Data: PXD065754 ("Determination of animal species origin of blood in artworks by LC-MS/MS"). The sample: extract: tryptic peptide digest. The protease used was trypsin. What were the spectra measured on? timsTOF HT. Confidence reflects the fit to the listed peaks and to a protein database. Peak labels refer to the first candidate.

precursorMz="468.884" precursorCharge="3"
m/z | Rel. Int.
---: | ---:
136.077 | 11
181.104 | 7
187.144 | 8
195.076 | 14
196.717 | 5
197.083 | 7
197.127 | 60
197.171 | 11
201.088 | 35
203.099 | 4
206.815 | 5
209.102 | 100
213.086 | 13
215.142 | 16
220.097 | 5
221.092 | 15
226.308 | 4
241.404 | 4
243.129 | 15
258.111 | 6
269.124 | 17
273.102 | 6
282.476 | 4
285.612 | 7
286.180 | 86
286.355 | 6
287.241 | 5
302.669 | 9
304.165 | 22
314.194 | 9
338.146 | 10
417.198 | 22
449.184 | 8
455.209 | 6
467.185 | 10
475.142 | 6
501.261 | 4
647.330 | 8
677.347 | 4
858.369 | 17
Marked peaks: imm Y (136.077); b(2)+ (209.102); y(2)+ (304.165); b(3)+ (338.146); b(4)-H2O+ (449.184); b(4)+ (467.185); y(4)-NH3+ (501.261); y(5)+ (647.330)
Possible sequences:
#1 HAEEYGAETLER, probability 55%
Precursor neutral mass: 1403.630 Da